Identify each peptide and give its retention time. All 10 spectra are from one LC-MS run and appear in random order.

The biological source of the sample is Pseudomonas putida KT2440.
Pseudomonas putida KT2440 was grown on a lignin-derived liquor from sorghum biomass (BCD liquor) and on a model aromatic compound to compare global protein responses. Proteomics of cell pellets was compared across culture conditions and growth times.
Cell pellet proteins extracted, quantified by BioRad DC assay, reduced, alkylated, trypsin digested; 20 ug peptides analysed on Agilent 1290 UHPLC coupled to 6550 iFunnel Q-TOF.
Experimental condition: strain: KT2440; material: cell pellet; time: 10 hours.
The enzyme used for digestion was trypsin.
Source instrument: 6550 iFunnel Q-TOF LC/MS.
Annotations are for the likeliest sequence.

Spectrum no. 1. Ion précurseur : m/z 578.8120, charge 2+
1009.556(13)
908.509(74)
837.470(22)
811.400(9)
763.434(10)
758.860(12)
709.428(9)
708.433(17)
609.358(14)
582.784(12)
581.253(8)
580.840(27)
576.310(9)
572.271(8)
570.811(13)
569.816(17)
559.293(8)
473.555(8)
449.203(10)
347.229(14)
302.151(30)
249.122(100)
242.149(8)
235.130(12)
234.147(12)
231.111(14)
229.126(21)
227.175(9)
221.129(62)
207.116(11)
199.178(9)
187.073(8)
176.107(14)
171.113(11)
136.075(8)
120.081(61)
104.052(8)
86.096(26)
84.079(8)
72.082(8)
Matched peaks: b2 at 249.122, y8 at 908.509, a2 at 221.129, imm F at 120.081, b3-H2O at 302.151, imm L/I at 86.096, y7 at 837.470, y6 at 708.433, p-H2O^2 at 569.816, y5 at 609.358, y3 at 347.229, b2-H2O at 231.111, y9 at 1009.556, y2 at 234.147, b4 at 449.203, imm V at 72.082, imm Y at 136.075
Candidates:
* FTAEVYVLSK (99%)
RT: 18.5 min

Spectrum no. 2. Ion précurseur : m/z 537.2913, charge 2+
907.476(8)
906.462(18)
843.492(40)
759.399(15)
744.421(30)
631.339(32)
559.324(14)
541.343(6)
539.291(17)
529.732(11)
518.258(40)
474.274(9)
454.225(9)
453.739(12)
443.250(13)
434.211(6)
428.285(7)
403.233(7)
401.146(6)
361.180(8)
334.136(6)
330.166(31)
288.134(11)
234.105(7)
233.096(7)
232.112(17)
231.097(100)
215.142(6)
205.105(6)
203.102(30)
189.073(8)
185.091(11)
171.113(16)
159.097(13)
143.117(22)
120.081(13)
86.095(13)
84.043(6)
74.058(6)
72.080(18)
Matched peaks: b2 at 231.097, y7 at 843.492, y4 at 518.258, y5 at 631.339, b3 at 330.166, a2 at 203.102, y6 at 744.421, imm V at 72.080, b4 at 443.250, imm L/I at 86.095, y3 at 403.233, imm E-H2O at 84.043
Candidates:
* TEVLLDEVR (99%)
RT: 11.9 min

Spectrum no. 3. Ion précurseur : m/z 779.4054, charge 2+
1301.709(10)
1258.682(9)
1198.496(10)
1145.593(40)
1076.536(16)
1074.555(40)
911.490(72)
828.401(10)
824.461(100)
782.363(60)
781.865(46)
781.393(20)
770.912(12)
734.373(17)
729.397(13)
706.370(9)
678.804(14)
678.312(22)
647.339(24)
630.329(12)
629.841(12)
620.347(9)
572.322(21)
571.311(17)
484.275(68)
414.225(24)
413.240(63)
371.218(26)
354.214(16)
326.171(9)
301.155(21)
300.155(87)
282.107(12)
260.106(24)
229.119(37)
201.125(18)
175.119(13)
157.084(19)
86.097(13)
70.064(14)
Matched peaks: y8 at 824.461, b3 at 300.155, y9 at 911.490, b5 at 484.275, b4 at 413.240, y11 at 1145.593, y10 at 1074.555, b2 at 229.119, b6 at 647.339, a2 at 201.125, b7 at 734.373, y3-NH3 at 354.214, imm P at 70.064, imm L/I at 86.097, y1 at 175.119, y12^2 at 629.841, y12 at 1258.682, int EPV at 326.171
Candidates:
* DLALAYSPGVAEPVR (90%)
RT: 24.4 min

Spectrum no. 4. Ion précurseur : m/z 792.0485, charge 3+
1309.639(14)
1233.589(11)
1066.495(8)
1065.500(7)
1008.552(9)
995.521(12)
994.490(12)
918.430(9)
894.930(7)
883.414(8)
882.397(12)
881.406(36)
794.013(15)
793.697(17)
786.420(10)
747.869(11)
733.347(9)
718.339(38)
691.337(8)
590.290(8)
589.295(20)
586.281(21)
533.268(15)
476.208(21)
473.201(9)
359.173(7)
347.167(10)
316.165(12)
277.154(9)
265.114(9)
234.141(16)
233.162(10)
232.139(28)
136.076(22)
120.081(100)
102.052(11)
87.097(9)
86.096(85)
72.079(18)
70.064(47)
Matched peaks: imm F at 120.081, imm L/I at 86.096, imm P at 70.064, y6 at 718.339, y7 at 881.406, y2 at 232.139, imm Y at 136.076, b6 at 586.281, y4 at 476.208, y5 at 589.295, y11 at 1309.639, y8 at 994.490, int FPA at 316.165, b12 at 1233.589, y3 at 347.167, b9 at 918.430, int LY at 277.154, b7 at 733.347, b5 at 473.201, b10 iso1 at 1066.495, b10 at 1065.500, int NFP at 359.173, y15^2 at 894.930
Candidates:
* SGAEQLFANFPAFLYELEDGR (99%)
RT: 79.1 min

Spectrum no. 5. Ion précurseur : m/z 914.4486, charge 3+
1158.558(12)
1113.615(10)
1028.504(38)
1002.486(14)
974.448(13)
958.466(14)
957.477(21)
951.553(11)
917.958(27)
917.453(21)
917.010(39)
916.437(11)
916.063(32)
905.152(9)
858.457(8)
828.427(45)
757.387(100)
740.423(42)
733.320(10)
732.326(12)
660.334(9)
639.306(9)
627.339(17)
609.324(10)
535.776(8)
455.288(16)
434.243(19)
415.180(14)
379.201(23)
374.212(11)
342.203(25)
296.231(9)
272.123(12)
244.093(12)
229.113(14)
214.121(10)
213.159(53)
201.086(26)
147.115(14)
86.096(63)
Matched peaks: y6 at 757.387, imm L/I at 86.096, b2 at 213.159, y7 at 828.427, b7 at 740.423, y9 at 1028.504, int EA at 201.086, b3 at 342.203, y6^2 at 379.201, y8 at 957.477, y3 at 434.243, b6 at 627.339, b4 at 455.288, int EIGD at 415.180, y1 at 147.115, int NE at 244.093, int PLYNED at 732.326, int AEA at 272.123, b10 at 1113.615, b6-H2O at 609.324, y5 at 660.334
Candidates:
* IVEIGDLPLYNEDIEAEAPPETWK (99%)
RT: 54.6 min

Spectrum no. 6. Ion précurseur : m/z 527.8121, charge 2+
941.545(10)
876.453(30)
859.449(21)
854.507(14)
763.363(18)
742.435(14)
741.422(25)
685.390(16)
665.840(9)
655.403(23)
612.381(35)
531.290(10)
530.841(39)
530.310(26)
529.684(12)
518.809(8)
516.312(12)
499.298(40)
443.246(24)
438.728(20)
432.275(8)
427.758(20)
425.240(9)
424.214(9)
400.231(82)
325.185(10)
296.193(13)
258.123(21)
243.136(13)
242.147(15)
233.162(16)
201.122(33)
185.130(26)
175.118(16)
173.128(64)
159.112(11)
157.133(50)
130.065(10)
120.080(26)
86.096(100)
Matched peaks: imm L/I at 86.096, y3 at 400.231, a2 at 173.128, y4 at 499.298, y5 at 612.381, b2 at 201.122, y6 at 741.422, b4 at 443.246, b6 at 655.403, y7^2 at 427.758, y1 at 175.118, y7 at 854.507, b3-H2O at 296.193, int VPQ at 325.185, y8 at 941.545, b4-H2O at 425.240, p-H2O^2 at 518.809
Candidates:
* LSLELVPQR (99%)
RT: 20.2 min

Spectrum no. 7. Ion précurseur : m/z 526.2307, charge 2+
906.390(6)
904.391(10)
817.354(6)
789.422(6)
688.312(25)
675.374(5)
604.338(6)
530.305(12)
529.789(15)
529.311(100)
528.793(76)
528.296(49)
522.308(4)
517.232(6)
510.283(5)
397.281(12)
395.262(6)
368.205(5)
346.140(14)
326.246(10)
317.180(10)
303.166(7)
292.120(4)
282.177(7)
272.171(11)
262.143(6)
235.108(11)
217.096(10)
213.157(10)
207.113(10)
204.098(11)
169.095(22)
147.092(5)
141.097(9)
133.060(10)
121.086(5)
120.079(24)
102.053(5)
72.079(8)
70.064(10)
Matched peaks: y6 at 688.312, imm F at 120.079, b3-H2O at 346.140, b2 at 235.108, a2 at 207.113, b2-H2O at 217.096, y8 at 904.391, imm P at 70.064, imm V at 72.079, y2 at 262.143, y7 at 817.354, p-H2O^2 at 517.232
Candidates:
* FSEPDVDDK (99%)
RT: 5.5 min

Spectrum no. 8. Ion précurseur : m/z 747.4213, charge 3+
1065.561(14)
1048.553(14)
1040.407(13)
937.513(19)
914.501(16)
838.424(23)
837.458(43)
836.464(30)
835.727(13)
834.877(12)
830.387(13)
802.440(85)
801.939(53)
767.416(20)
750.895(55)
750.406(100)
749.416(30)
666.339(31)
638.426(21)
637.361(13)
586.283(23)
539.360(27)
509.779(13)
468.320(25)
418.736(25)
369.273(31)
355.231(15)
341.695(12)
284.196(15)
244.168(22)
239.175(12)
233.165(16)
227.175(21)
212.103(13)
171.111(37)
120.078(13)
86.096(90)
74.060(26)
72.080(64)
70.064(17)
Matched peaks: imm L/I at 86.096, y16^2 iso1 at 802.440, imm V at 72.080, y16^2 at 801.939, b2 at 171.111, y9 at 836.464, b6 at 539.360, y1^2 at 74.060, y9^2 at 418.736, b5 at 468.320, y2 at 244.168, b7 at 638.426, int LI at 227.175, y10 at 937.513, imm P at 70.064, b3 at 284.196, y11 at 1065.561, y11-NH3 at 1048.553, int NP at 212.103, y7^2 at 341.695
Candidates:
* AVLIAAVPPLMVQTPGNPGGLPK (90%)
RT: 57.2 min

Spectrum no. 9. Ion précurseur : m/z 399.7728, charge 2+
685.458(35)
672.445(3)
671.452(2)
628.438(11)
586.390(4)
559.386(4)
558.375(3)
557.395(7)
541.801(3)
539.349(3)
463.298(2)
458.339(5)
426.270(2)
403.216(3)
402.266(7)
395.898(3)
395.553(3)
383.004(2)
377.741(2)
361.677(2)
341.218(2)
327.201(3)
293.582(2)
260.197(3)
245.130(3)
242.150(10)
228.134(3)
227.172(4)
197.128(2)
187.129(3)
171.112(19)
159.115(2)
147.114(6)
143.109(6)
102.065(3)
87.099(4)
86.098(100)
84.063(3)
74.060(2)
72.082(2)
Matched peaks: imm L/I at 86.098, y7 at 685.458, b2 at 171.112, y6 at 628.438, b3 at 242.150, y5 at 557.395, y1 at 147.114, y4 at 458.339, int GAVV at 327.201, int GAV at 228.134, b6 at 539.349, y2 at 260.197, imm V at 72.082, b4 at 341.218
Candidates:
* IGAVVVLK (99%)
RT: 11.6 min

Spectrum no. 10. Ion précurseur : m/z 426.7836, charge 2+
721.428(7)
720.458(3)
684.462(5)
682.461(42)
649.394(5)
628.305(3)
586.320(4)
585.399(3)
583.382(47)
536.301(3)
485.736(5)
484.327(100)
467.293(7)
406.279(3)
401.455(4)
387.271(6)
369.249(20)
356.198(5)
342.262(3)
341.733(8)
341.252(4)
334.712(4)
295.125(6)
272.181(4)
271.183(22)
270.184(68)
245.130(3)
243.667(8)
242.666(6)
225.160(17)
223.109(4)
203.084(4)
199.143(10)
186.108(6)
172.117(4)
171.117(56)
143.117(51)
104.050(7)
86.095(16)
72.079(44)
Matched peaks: y4 at 484.327, b3 at 270.184, a2 at 143.117, imm V at 72.079, y6 at 682.461, b4 at 369.249, imm L/I at 86.095, int VV at 199.143, y6^2 at 341.733, y4-NH3 at 467.293, y3 at 387.271, y4^2 at 242.666, a4 at 341.252
Candidates:
* GLVVPVLR (98%)
RT: 22.7 min